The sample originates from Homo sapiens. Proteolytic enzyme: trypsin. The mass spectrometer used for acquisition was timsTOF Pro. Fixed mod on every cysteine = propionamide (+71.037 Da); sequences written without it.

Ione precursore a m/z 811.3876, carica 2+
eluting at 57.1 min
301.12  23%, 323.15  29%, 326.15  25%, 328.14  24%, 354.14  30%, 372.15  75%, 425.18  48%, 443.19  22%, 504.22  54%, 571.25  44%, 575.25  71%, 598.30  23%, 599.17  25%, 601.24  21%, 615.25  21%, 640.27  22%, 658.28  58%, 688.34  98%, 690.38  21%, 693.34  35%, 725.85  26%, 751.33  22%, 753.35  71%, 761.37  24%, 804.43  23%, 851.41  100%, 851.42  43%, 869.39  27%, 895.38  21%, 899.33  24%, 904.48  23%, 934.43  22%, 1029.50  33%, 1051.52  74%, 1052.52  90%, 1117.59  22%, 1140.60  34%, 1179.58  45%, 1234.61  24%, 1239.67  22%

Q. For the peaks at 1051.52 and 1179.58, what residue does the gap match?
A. The gap amounts to 128.06; the matching residue is glutamine (Q) at residue mass 128.06.

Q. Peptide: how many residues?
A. A total of 16 residues.

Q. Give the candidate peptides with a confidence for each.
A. DGGAAAQSLYIANHAY, almost certain, 99%

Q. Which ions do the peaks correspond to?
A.
b4: 301.12
b5-H2O: 354.14
b5: 372.15
b6-H2O: 425.18
b6: 443.19
y4: 504.22
b7: 571.25
b8-H2O: 640.27
b8: 658.28
y6: 688.34
b9-H2O: 753.35
y7: 851.41
b10: 934.43
b11-H2O: 1029.50
y9: 1051.52
y9 isotope: 1052.52
y10: 1179.58

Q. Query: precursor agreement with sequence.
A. Using the theoretical m/z of 811.3839, one obtains an error of +4.6 ppm.

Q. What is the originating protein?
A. Fructose-bisphosphate aldolase C (ALDOC, P09972), residues 349 to 364.

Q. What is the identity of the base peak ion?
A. m/z 851.41 is due to y7, that is, the last 7 residues (YIANHAY), charge 1+.

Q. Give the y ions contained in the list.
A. y4, y6, y7, y9 and y10.